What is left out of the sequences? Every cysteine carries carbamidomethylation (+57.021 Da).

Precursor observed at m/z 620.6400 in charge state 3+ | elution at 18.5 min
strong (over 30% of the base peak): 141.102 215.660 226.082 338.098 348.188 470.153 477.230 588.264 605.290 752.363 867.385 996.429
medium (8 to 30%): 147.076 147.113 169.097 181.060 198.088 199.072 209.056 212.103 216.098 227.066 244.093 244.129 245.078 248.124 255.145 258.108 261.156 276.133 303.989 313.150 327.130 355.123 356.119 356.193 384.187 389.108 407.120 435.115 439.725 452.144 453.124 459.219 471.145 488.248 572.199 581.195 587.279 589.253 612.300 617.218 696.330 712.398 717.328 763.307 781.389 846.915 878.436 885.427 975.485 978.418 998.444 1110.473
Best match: APPGHPEAQPPPPSSEHK 75%
Neutral mass: 1858.898 Da
Annotated peaks: 141.102 (a2), 147.113 (y1), 169.097 (b2), 439.725 (y8(2+)), 488.248 (y9(2+)), 587.279 (y5), 781.389 (y7), 878.436 (y8), 885.427 (b9), 975.485 (y9)

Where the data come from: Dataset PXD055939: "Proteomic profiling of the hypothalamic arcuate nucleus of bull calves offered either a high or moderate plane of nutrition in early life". Sample origin: Bos taurus. Sample conditions: material: hypothalamic arcuate nucleus. Protein cleavage by trypsin. Acquisition: HCD on Q Exactive HF.